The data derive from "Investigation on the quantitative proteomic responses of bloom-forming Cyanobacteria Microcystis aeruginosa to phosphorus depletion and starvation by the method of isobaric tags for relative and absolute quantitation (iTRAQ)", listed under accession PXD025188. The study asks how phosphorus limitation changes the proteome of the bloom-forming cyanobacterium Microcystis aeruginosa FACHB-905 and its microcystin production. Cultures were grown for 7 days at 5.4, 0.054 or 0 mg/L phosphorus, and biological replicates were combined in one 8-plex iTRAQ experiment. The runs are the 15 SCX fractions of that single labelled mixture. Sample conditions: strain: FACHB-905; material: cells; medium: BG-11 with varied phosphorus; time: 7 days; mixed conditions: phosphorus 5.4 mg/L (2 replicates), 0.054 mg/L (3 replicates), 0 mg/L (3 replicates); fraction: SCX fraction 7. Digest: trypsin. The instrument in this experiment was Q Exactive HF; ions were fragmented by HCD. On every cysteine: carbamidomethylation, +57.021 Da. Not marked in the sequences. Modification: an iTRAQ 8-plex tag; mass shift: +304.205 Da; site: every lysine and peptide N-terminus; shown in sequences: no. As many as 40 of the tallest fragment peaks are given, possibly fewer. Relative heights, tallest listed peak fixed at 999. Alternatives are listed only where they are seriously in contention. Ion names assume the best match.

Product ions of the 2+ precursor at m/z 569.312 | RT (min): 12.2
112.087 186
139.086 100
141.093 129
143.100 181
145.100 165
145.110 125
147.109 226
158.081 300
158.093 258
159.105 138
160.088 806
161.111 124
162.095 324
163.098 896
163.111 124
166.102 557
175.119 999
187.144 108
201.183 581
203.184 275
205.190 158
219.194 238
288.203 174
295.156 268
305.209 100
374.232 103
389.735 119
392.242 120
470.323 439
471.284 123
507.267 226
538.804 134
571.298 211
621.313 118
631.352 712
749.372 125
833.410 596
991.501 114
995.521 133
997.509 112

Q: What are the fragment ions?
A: 175.119 y1, 288.203 y2, 631.352 y6, 392.242 b1, 507.267 b2, 621.313 b4, 749.372 b5, 158.093 y1-NH3, 112.087 imm(R-NH3)

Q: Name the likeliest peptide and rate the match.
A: SDGGQTLR (confidence 99%)

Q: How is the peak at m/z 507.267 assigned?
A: The m/z 507.267 peak is b2, meaning the first 2 residues (SD), charge 1+.

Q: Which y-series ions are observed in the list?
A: y1, y2 and y6.

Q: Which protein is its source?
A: Transglutaminase-like domain-containing protein (MAE_33610, B0JM98), residues 30 to 37.